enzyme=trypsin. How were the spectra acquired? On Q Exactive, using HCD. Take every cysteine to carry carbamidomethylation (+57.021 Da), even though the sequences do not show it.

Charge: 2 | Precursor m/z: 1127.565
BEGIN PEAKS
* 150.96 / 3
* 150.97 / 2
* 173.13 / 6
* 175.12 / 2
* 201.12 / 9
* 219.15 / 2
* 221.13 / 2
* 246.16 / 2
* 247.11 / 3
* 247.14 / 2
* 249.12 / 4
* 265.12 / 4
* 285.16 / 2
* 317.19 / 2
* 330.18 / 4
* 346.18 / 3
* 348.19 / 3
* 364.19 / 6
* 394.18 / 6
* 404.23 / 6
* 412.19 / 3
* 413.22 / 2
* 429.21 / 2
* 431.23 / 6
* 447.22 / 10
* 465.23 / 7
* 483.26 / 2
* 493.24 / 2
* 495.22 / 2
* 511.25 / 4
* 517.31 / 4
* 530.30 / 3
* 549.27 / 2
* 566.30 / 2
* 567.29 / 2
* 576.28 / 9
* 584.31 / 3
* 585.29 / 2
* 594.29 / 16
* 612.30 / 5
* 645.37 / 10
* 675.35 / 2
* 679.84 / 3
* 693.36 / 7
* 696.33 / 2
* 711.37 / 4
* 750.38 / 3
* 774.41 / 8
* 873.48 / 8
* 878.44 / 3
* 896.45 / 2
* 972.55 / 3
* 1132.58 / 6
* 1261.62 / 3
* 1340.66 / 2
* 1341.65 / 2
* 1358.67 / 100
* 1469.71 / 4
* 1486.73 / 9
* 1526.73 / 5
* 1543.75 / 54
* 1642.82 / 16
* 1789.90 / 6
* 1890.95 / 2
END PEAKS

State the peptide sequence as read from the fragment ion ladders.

For the precursor at m/z 1127.565 in charge state 2+, the neutral mass is 2253.115 Da.

y ladder from the C-terminus, baseline water + proton = 19.018:
y1 175.12: +156.10 = R
y2 246.16: +71.04 = A
y3 317.19: +71.03 = A
y4 404.23: +87.04 = S
y5 517.31: +113.08 = L/I
y? 645.37: +128.06 = a mass that would fit Q, or A + G
y? 774.41: +129.04 = E
y? 873.48: +99.07 = V
y? 972.55: +99.07 = V
y? 1132.58: +160.03 = C(+57.02)
y? 1261.62: +129.04 = E
y? 1358.67: +97.05 = P
y? 1486.73: +128.06 = Q
y? 1543.75: +57.02 = G
y? 1642.82: +99.07 = V
y? 1789.90: +147.08 = F
y? 1890.95: +101.05 = T
From the end of the y ladder to the whole peptide (MH+): 363.17 = an open gap

b ions, from the N-terminus, starting at a proton (1.007):
b2 201.12: +200.11 = a mass that would fit L/I + S, or T + V
b3 364.19: +163.07 = Y
b4 465.23: +101.04 = T
b5 612.30: +147.07 = F
b6 711.37: +99.07 = V
b8 896.45: +185.08 = a mass that would fit A + N, or G + Q

Together the steps give [200.11 Da]YTFVGQPECVVE[128.06 Da]LSAAR, with each open stretch written as its mass. L stands for leucine or isoleucine, which have the same mass.

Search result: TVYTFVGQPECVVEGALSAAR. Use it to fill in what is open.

TV accounts for the 200.11 gap (calc. 200.116).
GA accounts for the 128.06 gap (calc. 128.059).
The whole peptide comes to 2253.110 Da, against 2253.115 measured.

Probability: 0.99
Marked peaks: 173.13 a2, 175.12 y1, 201.12 b2, 219.15 int FV-CO, 221.13 int TF-CO, 246.16 y2, 247.11 int YT-H2O, 247.14 int FV, 249.12 int TF, 265.12 int YT, 285.16 int VGQ, 317.19 y3, 330.18 int TFV-H2O, 346.18 b3-H2O, 348.19 int TFV, 364.19 b3, 394.18 int YTF-H2O, 404.23 y4, 412.19 int YTF, 447.22 b4-H2O, 465.23 b4, 511.25 int VYTF, 517.31 y5, 584.31 a5, 594.29 b5-H2O, 612.30 b5, 645.37 y7, 679.84 y13^2, 693.36 b6-H2O, 711.37 b6, 750.38 b7-H2O, 774.41 y8, 873.48 y9, 878.44 b8-H2O, 896.45 b8, 972.55 y10, 1132.58 y11, 1261.62 y12, 1340.66 y13-H2O, 1341.65 y13-NH3, 1358.67 y13, 1469.71 y14-NH3, 1486.73 y14, 1526.73 y15-NH3, 1543.75 y15, 1642.82 y16, 1789.90 y17, 1890.95 y18